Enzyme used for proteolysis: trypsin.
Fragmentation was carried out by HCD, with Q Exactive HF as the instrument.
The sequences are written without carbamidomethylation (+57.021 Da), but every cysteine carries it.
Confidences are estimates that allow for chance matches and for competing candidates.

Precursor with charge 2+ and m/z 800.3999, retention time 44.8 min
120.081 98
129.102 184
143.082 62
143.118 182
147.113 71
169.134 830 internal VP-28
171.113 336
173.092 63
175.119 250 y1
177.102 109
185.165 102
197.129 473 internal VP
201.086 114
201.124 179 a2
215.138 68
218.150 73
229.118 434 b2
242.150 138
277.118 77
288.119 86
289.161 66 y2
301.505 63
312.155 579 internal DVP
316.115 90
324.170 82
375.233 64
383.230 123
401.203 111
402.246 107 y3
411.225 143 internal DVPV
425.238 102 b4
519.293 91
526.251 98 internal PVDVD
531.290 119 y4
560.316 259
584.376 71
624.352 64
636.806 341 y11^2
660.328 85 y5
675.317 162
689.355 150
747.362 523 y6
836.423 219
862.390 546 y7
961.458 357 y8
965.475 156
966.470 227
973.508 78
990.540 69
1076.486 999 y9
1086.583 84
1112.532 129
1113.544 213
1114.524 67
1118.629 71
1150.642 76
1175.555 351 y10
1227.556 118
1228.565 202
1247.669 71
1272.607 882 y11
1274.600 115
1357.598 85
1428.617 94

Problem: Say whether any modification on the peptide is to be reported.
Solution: No, nothing to report.

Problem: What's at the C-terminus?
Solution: R, arginine.

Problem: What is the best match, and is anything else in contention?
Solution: LDVPVDVDSEELNR
Match confidence: near certain, 99%

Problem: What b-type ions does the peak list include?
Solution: b2 and b4.

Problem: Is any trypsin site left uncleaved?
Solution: Missed cleavages: none.

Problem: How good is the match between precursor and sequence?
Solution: The theoretical value, m/z 800.3967, yields a relative error of +4.0 ppm.